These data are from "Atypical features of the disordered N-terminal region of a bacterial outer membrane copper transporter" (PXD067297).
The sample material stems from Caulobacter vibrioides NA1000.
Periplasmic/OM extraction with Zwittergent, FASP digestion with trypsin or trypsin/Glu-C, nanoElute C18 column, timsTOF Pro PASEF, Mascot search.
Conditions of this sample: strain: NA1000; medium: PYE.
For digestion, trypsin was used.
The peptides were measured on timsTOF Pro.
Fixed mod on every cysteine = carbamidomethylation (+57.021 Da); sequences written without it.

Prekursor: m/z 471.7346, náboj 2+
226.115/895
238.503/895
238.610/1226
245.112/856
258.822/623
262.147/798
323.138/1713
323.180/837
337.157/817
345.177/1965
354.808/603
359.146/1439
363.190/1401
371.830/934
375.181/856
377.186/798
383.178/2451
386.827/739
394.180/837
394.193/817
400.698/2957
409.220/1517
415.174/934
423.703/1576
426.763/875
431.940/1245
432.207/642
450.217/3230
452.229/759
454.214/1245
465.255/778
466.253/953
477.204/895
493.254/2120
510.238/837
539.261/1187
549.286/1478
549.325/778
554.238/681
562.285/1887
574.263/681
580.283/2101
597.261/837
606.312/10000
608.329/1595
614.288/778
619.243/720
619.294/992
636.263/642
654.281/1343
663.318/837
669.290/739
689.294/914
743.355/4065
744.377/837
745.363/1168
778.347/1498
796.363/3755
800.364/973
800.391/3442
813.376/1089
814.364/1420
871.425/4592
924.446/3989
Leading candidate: AAGHGVSTDK
Match confidence: 0.99
Mods: none; Mass error: -2.1 ppm; Share of listed intensity explained: 49%; Backbone bonds with an ion: 8 of 9; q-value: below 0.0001; Species: Caulobacter vibrioides; Observed mass: 941.455 Da; Order not shown by the fragments: T8-D9
Annotation:
- y3, 363.190
- y4, 450.217
- y5, 549.286
- y6, 606.312
- y7, 743.355
- y8, 800.391
- y8++, 400.698
- y9, 871.425
- b4, 337.157
- b5, 394.180
- b6, 493.254
- b7, 580.283
- b9, 796.363
- y2-NH3, 245.112
- y3-H2O, 345.177
- y4-H2O, 432.207
- b8-H2O, 663.318
- b9-H2O, 778.347
- a6, 465.255